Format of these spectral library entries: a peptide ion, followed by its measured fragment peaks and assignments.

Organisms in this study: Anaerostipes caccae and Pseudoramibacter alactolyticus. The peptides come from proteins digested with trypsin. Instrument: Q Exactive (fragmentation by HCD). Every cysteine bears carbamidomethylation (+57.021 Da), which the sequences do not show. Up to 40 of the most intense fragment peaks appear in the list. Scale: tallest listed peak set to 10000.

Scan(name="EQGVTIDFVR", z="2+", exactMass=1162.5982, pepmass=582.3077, peakList=[(84.045, 2157, "imm(E-18)"), (84.081, 652), (86.097, 3347, "imm(L/I)"), (102.055, 2076, "a1"), (120.081, 1460, "imm(F)"), (129.066, 3594), (129.102, 4038), (136.076, 1216), (143.118, 472), (147.077, 1357), (175.119, 1915, "y1"), (187.144, 800, "internal-TI-28"), (191.118, 491), (201.123, 958, "internal-VT"), (212.103, 820), (215.139, 526, "internal-TI"), (223.071, 731), (230.113, 1078, "a2"), (240.098, 3713, "b2-18"), (240.133, 621, "internal-GVT-18"), (241.081, 686, "b2-17"), (257.160, 520, "y2-17"), (258.108, 1138, "b2"), (258.144, 516, "internal-GVT"), (280.191, 739), (297.119, 3547, "b3-18"), (315.130, 569, "b3"), (330.166, 448, "internal-TID"), (350.183, 681), (351.166, 1321), (368.192, 1967), (421.255, 2886, "y3"), (479.224, 710), (497.236, 560, "b5-18"), (536.283, 3267, "y4"), (649.367, 2312, "y5"), (750.415, 10000, "y6"), (849.482, 995, "y7"), (906.506, 6851, "y8"), (1017.517, 531)])
Confidence: 99%